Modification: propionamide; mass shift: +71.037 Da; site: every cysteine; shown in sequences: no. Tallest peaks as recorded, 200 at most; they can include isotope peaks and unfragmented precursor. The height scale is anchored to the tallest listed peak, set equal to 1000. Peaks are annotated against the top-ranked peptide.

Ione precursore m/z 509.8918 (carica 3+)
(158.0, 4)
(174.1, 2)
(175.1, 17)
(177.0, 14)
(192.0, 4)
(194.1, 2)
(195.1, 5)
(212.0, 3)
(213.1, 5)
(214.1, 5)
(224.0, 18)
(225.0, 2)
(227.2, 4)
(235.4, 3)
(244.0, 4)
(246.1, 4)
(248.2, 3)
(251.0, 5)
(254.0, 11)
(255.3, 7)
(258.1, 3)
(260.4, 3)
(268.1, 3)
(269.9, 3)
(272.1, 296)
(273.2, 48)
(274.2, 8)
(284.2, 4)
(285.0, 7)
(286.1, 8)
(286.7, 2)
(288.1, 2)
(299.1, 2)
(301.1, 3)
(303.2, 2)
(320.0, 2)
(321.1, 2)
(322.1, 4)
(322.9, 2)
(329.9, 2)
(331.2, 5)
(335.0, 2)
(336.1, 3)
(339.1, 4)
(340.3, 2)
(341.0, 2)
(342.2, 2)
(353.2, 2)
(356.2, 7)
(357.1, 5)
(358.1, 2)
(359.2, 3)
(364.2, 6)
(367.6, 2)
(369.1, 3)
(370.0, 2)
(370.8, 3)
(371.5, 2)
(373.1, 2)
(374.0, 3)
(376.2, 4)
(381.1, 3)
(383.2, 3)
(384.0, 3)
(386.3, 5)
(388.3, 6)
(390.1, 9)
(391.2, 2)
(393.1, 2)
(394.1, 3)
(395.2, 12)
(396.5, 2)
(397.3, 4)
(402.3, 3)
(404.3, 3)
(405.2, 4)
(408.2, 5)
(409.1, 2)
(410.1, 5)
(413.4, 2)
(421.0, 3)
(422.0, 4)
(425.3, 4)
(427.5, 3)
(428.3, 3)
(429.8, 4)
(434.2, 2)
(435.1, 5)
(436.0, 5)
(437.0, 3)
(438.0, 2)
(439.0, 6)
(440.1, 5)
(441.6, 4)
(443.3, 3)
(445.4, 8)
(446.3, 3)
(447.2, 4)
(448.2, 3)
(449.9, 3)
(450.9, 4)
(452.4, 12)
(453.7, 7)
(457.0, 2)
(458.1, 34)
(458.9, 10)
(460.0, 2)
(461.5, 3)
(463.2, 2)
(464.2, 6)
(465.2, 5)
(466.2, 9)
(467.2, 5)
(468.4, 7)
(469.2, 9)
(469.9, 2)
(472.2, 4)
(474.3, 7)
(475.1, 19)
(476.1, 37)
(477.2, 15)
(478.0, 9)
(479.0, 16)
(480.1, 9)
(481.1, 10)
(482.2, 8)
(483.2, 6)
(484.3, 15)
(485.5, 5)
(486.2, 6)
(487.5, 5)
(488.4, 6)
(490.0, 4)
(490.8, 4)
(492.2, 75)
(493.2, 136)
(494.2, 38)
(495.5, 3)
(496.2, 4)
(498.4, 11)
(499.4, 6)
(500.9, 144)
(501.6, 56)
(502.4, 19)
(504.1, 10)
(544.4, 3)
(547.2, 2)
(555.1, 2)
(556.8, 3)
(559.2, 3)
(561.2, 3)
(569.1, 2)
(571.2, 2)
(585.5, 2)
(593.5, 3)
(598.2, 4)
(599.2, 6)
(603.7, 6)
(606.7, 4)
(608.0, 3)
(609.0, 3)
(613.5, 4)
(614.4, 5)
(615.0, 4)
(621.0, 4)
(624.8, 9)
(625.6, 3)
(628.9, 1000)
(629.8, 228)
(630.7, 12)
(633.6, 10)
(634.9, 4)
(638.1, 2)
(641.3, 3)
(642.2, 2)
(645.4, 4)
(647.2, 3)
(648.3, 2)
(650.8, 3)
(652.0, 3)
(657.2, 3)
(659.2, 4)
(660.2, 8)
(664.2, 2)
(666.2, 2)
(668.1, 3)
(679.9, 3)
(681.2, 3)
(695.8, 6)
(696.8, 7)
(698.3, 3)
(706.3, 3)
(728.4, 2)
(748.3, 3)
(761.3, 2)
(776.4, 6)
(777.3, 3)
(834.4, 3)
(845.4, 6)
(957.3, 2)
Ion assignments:
  628.9 b9++
  272.1 y2
  493.2 b7++ or y7++
Top hit: HYDQDYYRDPR
ID confidence: probable
Also possible: nothing close
Modifications: none
Elemental formula: C67H90N20O22
Monoisotopic mass: 1526.6539 Da
Precursor error: -0.2 ppm
Bond coverage: 1 of 10
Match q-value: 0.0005
From protein: Msx2-interacting protein (Spen, Q62504)
Location: 164-174
Species: Mus musculus
Precursor neutral mass: 1526.654 Da
Order not shown by the fragments: H1-D9, P10-R11

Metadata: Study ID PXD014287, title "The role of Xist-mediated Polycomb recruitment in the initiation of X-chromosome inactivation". Sample organism: Mus musculus. The enzyme used for digestion was trypsin. Measured on LTQ Orbitrap Velos. Fragment tolerance: 0.5 m/z.